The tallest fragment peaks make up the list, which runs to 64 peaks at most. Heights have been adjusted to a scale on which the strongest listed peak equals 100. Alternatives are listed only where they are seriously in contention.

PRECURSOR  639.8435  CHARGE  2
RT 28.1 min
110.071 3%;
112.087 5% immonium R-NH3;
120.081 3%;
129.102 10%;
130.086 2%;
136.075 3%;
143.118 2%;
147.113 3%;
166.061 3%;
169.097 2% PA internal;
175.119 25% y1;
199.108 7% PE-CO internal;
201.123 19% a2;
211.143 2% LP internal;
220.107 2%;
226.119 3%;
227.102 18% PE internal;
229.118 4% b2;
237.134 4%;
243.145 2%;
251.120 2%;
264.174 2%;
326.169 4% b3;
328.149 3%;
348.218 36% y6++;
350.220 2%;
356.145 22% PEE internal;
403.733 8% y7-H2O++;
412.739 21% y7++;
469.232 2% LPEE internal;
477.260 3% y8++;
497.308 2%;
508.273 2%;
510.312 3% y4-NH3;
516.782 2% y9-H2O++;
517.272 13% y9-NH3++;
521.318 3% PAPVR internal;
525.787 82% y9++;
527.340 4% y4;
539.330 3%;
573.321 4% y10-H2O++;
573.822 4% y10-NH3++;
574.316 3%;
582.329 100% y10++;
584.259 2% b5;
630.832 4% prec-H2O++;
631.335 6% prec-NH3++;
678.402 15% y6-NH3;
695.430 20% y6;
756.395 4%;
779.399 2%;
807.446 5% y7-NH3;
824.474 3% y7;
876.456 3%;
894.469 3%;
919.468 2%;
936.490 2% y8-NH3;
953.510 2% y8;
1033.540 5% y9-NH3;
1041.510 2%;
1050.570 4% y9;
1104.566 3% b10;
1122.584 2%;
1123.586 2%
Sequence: DLPEEPAPVRR
P(correct): 0.99
PTMs: none
Chemical formula: C55H91N17O18
Theoretical neutral mass: 1277.6728 Da
Precursor error: -0.3 ppm
Intensity explained: 86%
Cleavages seen: 7 of 10
From protein: Leucine-rich PPR motif-containing protein, mitochondrial (Lrpprc, Q5SGE0)
Protein positions: 67-77
Species: Rattus norvegicus
Neutral mass: 1277.672 Da
Order not fixed by the main ion series: P6-A7, P8-R10

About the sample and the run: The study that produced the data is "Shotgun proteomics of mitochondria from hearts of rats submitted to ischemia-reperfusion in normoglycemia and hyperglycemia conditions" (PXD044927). Material from Rattus norvegicus was analysed. Sample conditions: material: cardiac mitochondria; treatment: ex vivo ischemia-reperfusion; medium: hyperglycemic Krebs-Henseleit buffer. Digested with trypsin. Instrument of acquisition: Q Exactive HF.